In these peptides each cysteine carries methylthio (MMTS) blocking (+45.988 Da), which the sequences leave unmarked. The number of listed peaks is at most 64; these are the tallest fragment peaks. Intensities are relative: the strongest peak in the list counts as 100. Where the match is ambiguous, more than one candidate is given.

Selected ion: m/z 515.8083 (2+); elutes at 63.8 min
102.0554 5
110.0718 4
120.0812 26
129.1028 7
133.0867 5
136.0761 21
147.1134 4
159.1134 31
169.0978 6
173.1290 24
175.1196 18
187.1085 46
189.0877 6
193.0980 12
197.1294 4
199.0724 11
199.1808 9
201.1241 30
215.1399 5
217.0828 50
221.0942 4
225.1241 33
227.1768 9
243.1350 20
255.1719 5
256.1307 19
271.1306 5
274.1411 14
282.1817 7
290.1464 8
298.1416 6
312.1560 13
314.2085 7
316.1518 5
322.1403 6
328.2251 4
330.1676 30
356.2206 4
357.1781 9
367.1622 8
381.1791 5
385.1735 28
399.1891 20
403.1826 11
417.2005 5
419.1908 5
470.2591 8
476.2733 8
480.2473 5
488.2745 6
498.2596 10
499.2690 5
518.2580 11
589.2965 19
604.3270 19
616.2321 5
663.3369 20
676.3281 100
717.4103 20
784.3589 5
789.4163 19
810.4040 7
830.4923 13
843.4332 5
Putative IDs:
#1 SLLIQMIGR (99%)
Modified residues: none; Calculated mass: 1029.6005 Da; Precursor error: +1.5 ppm; Intensity explained: 15%; Cleavages seen: 4 of 8; Species: Saccharomyces cerevisiae; Stretches of unproven order: S1-L2, Q5-G8
Labelled peaks:
  201.1241 b2
  173.1290 a2
  717.4103 y6
  604.3270 y5
  175.1196 y1
  830.4923 y7
  314.2085 b3

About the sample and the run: Sample origin: Saccharomyces cerevisiae. Protease used: trypsin.